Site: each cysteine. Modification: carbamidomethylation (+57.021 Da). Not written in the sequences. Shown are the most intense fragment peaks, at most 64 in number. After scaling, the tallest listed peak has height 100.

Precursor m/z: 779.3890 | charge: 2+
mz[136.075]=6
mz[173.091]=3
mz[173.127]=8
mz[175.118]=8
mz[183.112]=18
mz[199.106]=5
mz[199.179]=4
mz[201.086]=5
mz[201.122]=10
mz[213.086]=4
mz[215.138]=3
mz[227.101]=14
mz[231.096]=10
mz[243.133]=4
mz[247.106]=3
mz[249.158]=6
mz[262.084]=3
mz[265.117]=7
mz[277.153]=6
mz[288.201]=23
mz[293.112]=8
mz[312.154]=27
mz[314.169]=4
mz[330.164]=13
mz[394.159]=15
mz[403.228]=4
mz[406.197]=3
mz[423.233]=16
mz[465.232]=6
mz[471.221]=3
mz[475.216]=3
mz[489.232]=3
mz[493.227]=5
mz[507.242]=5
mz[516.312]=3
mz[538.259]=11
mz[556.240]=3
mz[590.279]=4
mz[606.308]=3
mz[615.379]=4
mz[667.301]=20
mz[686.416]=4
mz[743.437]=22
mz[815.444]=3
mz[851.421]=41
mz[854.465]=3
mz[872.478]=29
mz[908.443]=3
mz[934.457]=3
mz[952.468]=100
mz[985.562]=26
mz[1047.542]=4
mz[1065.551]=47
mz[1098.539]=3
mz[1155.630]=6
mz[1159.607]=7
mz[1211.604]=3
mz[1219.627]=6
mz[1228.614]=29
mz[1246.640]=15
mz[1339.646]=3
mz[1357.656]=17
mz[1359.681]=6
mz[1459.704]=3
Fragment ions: y(1) +R at 175.118, y(3) +FT at 423.233, y(4) +D at 538.259, y(5) +E at 667.301, y(7) +AI at 851.421, y(8) +T at 952.468, y(9) +L at 1065.551, y(10) +Y at 1228.614, y(11) +E at 1357.656, b(2) +VT at 201.122, b(3) +E at 330.164, b(4) +Y at 493.227, b(5) +L at 606.308, y(8)-H2O at 934.457, y(9)-H2O at 1047.542, y(11)-H2O at 1339.646, b(2)-H2O at 183.112, b(3)-H2O at 312.154, b(4)-H2O at 475.216, a(2) at 173.127, a(4) at 465.232, int TA at 173.091, int TE-H2O at 213.086, int LT at 215.138, int TE at 231.096, int IE at 243.133, int YL-CO at 249.158, int EY-CO at 265.117, int YL at 277.153, int EY at 293.112, int AIE at 314.169, int TEY at 394.159, int EYL at 406.197, int TEYL at 507.242, imm Y at 136.075
Peptide: VTEYLTAIEDFTR (confidence 99%)
Modifications: none
Chemical formula: C70H108N16O24
Calculated mass: 1556.7722 Da
Precursor mass error: -5.6 ppm
Bonds covered: 9 of 12
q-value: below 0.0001
Neutral mass: 1556.763 Da
Order not shown by the fragments: V1-T2, A7-I8, F11-T12

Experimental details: Protease used: trypsin. Precursors were fragmented using HCD; instrument: Orbitrap Fusion Lumos.